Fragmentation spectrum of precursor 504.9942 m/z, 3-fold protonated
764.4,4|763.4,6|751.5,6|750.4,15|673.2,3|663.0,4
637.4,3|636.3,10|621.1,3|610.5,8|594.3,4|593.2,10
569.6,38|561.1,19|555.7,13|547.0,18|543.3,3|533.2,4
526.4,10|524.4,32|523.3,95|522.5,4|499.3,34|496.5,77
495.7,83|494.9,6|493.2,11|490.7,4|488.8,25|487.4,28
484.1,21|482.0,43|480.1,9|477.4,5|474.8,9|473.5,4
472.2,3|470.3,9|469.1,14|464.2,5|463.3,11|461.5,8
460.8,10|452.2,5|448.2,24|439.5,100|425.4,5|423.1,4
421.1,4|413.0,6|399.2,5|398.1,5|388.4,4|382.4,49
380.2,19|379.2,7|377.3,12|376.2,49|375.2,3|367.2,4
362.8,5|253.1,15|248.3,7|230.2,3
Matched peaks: 439.5 (b5^2) | 523.3 (y2) | 495.7 (b6^2) | 376.2 (y1) | 382.4 (b4^2) | 569.6 (b7^2) | 499.3 (prec-H2O^3) | 524.4 (y2 isotope) | 750.4 (y4) | 377.3 (y1 isotope) | 460.8 (y5^2) | 636.3 (y3) | 593.2 (b3) | 480.1 (b2) | 751.5 (y4 isotope) | 763.4 (b4) | 594.3 (b3 isotope) | 367.2 (b1) | 764.4 (b4 isotope) | 637.4 (y3 isotope)
Ranking:
- [+229.1629]-HLLK[+42.0106]NLFK[+229.1629] | firm, 99%
Formula: C67[13C]8H123N15[15N]2O15
Precursor mass error: +0.9 ppm
Intensity explained: 54%
Bonds covered: 7 of 7
From protein: Nicotinamide N-methyltransferase (NNMT, P40261)
Position in protein: 40-47
Organism: Homo sapiens
Precursor neutral mass: 1511.961 Da
Order taken from the database: none

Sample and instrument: Origin (species): Homo sapiens. Sample details: material: cells; health: high grade serous ovarian cancer; extract: acetyl-lysine peptide enrichment (acetylome); multiplexed conditions: cell line pairs (platinum-sensitive and resistant), carboplatin 8 h, 24 h or vehicle, plus bridge channel. The proteins underwent trypsin digestion. Measured on Orbitrap Fusion (CID). Expect fragment mass errors of up to 0.5 m/z.